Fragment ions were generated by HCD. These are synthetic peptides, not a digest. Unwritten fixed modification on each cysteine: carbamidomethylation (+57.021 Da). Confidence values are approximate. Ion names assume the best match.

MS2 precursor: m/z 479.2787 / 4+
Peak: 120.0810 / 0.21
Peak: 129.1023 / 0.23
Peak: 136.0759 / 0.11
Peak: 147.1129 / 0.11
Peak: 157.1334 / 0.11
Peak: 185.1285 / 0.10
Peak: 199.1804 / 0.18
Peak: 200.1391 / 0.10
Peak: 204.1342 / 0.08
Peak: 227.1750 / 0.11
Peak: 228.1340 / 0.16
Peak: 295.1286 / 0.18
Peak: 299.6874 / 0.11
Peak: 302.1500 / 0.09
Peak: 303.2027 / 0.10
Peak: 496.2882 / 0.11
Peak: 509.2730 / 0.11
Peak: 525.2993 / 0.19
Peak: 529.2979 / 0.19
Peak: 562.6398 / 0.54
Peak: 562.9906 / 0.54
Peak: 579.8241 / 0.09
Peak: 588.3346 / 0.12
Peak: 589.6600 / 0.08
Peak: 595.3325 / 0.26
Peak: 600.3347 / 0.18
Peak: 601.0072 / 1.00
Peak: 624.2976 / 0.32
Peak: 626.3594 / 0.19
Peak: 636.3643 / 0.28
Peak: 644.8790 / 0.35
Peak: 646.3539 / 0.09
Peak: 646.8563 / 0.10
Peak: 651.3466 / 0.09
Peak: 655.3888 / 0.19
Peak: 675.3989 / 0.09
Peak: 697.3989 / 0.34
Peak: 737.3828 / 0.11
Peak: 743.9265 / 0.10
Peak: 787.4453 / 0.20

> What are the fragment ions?
147.1129: y1 +K
204.1342: y2 +G
303.2027: y3 +V
529.2979: y5 +PE
675.3989: y12 2+
743.9265: y13 2+ +H
496.2882: y13 3+
787.4453: y14 2+ +S
525.2993: y14 3+
562.9906: y15 3+ +L
601.0072: y16 3+ +N
228.1340: b2 +LN
588.3346: b10 2+
644.8790: b11 2+ +L
129.1023: y1-H2O
579.8241: b10-NH3 2+
636.3643: b11-NH3 2+
200.1391: a2

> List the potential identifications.
LNLSHNQLRVLPPEVGK (prob. 0.99)

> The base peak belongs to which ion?
The peak at m/z 601.0072 is y16 3+: the last 16 residues (NLSHNQLRVLPPEVGK), charge 3+.

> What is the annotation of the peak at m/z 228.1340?
m/z: 228.1340 | Ion: b2 | Description: the first 2 residues (LN), charge 1+